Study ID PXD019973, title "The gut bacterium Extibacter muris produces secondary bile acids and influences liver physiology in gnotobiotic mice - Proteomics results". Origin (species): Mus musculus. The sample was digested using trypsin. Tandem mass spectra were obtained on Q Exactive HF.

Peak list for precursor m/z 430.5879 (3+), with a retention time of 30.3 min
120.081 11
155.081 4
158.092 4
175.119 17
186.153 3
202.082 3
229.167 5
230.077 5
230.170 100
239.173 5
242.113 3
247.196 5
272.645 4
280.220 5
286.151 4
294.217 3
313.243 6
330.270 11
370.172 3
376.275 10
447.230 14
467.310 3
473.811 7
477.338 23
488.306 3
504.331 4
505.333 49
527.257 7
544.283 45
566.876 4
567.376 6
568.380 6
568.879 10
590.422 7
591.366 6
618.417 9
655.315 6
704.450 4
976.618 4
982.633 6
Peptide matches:
  K(+229.16)FLQPGSQR: 85%
  other: 15%
Molecular formula: C55[13C]4H97N16[15N]O15; Share of listed intensity explained: 74%; Order not shown by the fragments: K1-F2, G6-Q8
Ions assigned: 230.170 [tag ion], 505.333 [b2], 544.283 [y5], 477.338 [a2], 175.119 [y1], 447.230 [y4], 120.081 [imm. F], 330.270 [a1], 618.417 [b3], 527.257 [y5-NH3], 590.422 [a3], 655.315 [y6-NH3], 155.081 [int PG], 158.092 [y1-NH3], 272.645 [y5++], 286.151 [y2-NH3], 370.172 [int QPGS], 488.306 [b2-NH3], 242.113 [int PGS]